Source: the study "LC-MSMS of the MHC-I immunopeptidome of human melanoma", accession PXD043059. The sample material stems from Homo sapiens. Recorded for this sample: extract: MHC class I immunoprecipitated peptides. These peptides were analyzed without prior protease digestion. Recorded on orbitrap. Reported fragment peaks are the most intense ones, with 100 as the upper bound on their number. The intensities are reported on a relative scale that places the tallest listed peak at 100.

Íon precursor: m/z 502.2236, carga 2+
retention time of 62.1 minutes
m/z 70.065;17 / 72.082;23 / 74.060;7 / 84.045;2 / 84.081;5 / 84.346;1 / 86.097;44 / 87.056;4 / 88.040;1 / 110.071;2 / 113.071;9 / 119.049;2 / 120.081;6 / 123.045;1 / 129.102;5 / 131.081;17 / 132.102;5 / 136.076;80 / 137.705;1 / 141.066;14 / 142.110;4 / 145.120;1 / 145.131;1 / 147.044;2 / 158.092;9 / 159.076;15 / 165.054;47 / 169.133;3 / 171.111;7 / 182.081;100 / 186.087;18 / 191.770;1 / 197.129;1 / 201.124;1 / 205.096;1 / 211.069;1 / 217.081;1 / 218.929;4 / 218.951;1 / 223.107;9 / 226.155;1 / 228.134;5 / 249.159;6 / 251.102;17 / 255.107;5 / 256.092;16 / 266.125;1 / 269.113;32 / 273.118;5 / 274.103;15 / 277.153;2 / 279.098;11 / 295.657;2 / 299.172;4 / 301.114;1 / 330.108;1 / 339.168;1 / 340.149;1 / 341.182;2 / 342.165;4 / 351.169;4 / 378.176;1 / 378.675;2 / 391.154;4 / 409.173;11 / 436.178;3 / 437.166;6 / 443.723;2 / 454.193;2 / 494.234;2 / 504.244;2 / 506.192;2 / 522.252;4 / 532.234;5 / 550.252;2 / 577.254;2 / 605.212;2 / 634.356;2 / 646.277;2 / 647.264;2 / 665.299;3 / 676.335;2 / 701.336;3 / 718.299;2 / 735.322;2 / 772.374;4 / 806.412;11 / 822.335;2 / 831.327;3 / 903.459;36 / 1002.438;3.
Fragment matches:
- y1, 182.081
- y2, 269.113
- y3, 340.149
- y4, 454.193
- b2, 159.076
- b3, 274.103
- b4, 437.166
- b5, 550.252
- y2-H2O, 251.102
- y4-H2O, 436.178
- b2-H2O, 141.066
- b3-H2O, 256.092
- b5-H2O, 532.234
- b6-H2O, 646.277
- b6-NH3, 647.264
- b7-NH3, 718.299
- a2, 131.081
- a4, 409.173
- a5, 522.252
- int NA-CO, 158.092
- int NA, 186.087
- int TD, 217.081
- int IN, 228.134
- int YI-CO, 249.159
- int NAS-H2O, 255.107
- int NAS, 273.118
- int YI, 277.153
- int DY, 279.098
- int INA, 299.172
- imm(T), 74.060
- imm(L/I), 86.097
- imm(N), 87.056
- imm(D), 88.040
- imm(Y), 136.076
Interpretation: GTDYINASY
Estimated confidence: secure, 99%
Modifications: none | Share of listed intensity explained: 63% | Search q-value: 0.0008 | Measured neutral mass: 1002.433 Da | Residues whose order the peaks leave open: G1-T2